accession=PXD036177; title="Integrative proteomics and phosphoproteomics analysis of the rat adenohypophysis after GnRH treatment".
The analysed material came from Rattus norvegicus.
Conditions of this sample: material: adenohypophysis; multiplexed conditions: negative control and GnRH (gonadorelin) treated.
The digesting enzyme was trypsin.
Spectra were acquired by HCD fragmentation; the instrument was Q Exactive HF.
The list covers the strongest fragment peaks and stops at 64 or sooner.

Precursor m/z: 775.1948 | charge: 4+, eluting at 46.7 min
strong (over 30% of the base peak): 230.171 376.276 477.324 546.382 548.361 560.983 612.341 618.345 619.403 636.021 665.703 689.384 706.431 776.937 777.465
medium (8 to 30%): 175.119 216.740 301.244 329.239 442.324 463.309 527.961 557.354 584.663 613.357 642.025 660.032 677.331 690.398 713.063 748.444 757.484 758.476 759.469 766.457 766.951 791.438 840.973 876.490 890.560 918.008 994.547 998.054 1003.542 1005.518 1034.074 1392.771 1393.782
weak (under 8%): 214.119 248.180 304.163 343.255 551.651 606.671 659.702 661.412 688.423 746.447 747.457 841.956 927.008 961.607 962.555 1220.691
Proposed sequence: [+229.1629]-K[+229.1629]VEHEISEGNVATAAAAALASAATK[+229.1629] - 95%
Mods: a TMT 6/10/11-plex tag on the N-terminus, a TMT 6/10/11-plex tag on K1 and a TMT 6/10/11-plex tag on K25 | Chemical formula: C126[13C]12H232N33[15N]3O43 | Precursor error: +3.7 ppm | Matched intensity: 53%
Peak labels: int(NV) (214.119) | intact tag (230.171) | y1 (376.276) | y2 (477.324) | b10^3 (527.961) | y3 (548.361) | b11^3 (560.983) | b12^3 (584.663) | b13^3 (618.345) | y4 (619.403) | b14^3 (642.025) | b15^3 (665.703) | y5-H2O (688.423) | b16^3 (689.384) | y5 (706.431) | b17^3 (713.063) | y6 (777.465) | b10^2 (791.438) | b11^2 (840.973) | b12^2 (876.490) | y7 (890.560) | b13-H2O^2 (918.008) | b13^2 (927.008) | b15^2 (998.054) | b8-NH3 (1393.782)
Likely also present: [+229.1629]-VINAFNDGLK[+229.1629]/2 at m/z 774.96, with b2 (442.324) | y3 (546.382) | y4 (661.412) | b7 (1003.542) | y9 (1220.691)